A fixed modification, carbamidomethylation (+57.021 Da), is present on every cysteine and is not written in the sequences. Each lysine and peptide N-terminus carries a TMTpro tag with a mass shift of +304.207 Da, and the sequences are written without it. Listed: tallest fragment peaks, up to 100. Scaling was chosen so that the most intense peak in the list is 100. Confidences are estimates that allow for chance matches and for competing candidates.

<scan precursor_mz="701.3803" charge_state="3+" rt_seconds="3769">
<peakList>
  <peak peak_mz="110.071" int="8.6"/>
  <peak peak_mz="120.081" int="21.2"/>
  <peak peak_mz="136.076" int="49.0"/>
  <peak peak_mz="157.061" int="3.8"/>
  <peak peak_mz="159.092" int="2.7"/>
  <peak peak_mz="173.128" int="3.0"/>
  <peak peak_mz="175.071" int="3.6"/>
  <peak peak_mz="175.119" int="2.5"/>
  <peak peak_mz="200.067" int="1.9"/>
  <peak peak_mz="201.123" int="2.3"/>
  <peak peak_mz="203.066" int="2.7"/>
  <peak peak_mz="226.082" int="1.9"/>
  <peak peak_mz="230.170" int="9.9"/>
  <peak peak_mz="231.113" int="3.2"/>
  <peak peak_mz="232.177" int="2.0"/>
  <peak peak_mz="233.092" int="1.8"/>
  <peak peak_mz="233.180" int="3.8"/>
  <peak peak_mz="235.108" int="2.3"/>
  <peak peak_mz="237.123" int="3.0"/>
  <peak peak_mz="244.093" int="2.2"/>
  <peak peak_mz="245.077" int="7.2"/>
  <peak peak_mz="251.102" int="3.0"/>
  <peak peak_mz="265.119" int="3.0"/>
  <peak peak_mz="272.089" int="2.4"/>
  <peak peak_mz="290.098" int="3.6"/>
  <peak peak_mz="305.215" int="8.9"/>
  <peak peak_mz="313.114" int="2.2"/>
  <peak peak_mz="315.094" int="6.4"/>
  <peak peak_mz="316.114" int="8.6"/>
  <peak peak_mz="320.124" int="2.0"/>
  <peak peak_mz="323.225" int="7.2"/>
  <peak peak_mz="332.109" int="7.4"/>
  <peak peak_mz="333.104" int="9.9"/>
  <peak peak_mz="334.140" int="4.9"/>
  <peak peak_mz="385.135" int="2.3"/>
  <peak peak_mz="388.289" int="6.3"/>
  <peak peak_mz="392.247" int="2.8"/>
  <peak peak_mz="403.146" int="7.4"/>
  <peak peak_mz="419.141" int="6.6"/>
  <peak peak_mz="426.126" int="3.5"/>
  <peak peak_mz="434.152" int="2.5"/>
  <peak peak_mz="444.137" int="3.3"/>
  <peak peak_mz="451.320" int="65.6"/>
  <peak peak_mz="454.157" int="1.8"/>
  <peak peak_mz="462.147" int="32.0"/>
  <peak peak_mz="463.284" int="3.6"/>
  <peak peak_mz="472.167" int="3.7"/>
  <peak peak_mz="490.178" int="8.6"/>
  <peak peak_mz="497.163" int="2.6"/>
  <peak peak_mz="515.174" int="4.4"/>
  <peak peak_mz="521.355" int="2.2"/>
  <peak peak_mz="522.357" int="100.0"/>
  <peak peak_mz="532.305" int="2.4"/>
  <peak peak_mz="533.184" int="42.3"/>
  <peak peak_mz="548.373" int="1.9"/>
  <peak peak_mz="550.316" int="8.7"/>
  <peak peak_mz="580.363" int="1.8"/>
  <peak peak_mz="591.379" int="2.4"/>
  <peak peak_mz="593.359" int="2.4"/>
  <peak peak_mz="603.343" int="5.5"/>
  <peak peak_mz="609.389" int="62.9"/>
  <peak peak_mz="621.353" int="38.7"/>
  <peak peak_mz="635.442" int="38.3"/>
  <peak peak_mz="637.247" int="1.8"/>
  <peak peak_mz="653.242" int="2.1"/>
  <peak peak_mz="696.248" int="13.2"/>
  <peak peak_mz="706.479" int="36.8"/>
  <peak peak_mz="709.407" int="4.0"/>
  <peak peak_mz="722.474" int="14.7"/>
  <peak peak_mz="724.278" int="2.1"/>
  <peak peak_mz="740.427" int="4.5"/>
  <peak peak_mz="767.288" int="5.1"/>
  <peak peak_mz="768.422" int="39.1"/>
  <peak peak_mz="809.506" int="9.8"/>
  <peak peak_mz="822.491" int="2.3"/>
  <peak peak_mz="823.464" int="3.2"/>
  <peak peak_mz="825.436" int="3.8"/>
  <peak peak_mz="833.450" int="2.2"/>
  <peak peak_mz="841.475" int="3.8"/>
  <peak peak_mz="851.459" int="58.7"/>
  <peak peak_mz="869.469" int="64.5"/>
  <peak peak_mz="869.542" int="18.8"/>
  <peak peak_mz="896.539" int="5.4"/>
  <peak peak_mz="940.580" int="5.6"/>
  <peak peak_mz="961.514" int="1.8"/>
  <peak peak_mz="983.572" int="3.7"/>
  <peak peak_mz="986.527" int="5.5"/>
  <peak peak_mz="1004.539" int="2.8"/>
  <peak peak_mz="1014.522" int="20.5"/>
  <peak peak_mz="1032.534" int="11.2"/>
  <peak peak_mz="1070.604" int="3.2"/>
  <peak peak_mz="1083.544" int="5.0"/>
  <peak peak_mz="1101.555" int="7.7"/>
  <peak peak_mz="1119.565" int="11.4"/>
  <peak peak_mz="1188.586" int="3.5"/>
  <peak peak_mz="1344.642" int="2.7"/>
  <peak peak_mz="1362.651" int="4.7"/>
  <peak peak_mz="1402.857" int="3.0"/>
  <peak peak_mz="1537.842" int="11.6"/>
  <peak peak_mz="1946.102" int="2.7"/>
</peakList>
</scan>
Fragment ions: 451.320 [y1 +K], 522.357 [y2 +A], 609.389 [y3 +S], 722.474 [y4 +I], 809.506 [y5 +S], 896.539 [y6 +S], 983.572 [y7 +S], 1070.604 [y8 +S], 392.247 [b1 +S], 463.284 [b2 +A], 550.316 [b3 +S], 621.353 [b4 +A], 768.422 [b5 +F], 869.469 [b6 +T], 1032.534 [b7 +Y], 1119.565 [b8 +S], 591.379 [y3-H2O], 532.305 [b3-H2O], 603.343 [b4-H2O], 851.459 [b6-H2O], 1014.522 [b7-H2O], 1101.555 [b8-H2O], 1188.586 [b9-H2O], 1362.651 [b11-H2O], 593.359 [a4], 740.427 [a5], 841.475 [a6], 1004.539 [a7], 157.061 [int(SS-H2O)], 173.128 [int(SI-CO)], 175.071 [int(SS)], 201.123 [int(SI)], 233.092 [int(YS-H2O)], 237.123 [int(TY-CO)], 251.102 [int(YS)], 265.119 [int(TY)], 120.081 [immonium F], 136.076 [immonium Y], 305.215 [whole tag]
Candidates, best first:
  SASAFTYSSSSISAK (confidence 0.99)
Mods: only the fixed ones
Mass error: +0.1 ppm
Cleavages seen: 14 of 14
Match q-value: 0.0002
Neutral mass: 2101.119 Da
Stretches of unproven order: none

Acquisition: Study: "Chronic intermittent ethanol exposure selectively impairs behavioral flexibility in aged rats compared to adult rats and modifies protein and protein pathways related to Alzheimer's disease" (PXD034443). organism=Rattus norvegicus. The sample: material: hippocampus; time: young adult (8 weeks old at start); tmt mix: ethanol gavage and water gavage rats; fraction: 10. Cleaved with trypsin. Measured on Q Exactive HF.